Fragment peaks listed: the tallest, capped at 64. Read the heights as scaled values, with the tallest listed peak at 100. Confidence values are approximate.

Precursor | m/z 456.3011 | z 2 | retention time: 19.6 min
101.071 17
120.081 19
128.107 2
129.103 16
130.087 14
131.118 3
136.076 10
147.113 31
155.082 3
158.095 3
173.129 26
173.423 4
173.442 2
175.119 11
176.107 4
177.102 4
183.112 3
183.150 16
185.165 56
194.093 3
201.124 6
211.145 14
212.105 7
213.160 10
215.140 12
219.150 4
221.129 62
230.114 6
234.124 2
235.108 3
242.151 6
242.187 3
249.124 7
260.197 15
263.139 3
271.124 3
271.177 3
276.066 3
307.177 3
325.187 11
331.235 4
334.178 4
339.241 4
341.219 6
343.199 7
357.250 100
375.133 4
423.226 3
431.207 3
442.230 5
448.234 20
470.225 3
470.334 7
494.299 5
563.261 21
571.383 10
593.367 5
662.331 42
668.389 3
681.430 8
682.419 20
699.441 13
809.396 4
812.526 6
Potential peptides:
1) VLQTIPLK [0.99]
Modified residues: none | Molecular formula: C43H78N10O11 | Mass error: +2.7 ppm | Intensity explained: 56% | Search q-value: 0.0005 | Observed mass: 910.588 Da | Residues whose order the peaks leave open: none
Ion assignments:
101.071	immonium Q
129.103	y1-H2O
130.087	y1-NH3
147.113	y1
183.150	int. IP-CO
185.165	a2
211.145	int. IP
212.105	int. QT-H2O
213.160	b2
215.140	int. TI
230.114	int. QT
242.151	int. LQ
242.187	y2-H2O
260.197	y2
325.187	int. LQT-H2O
339.241	y3-H2O
341.219	b3
343.199	int. LQT
357.250	y3
470.334	y4
571.383	y5
681.430	y6-H2O
682.419	y6-NH3
699.441	y6
812.526	y7
Further peaks fit a co-eluting peptide: TFVDC[Carbamidomethyl]LR (2+), giving y1 175.119, b2 249.124, y3 448.234, y4 563.261, y5 662.331, y6 809.396

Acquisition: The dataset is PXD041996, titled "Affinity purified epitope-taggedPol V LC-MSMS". The origin of the sample is Arabidopsis thaliana. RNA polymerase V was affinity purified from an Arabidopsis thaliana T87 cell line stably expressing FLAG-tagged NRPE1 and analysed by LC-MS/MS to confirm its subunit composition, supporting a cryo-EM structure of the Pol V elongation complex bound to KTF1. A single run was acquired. Sample conditions: strain: T87 cell line; material: cultured cells; genotype: stably expressing 3xFLAG-10xHis-NRPE1 and GFP; extract: anti-FLAG affinity purified Pol V complex; medium: JPL3 medium. Digestion enzyme: trypsin. Acquisition: HCD on Q Exactive.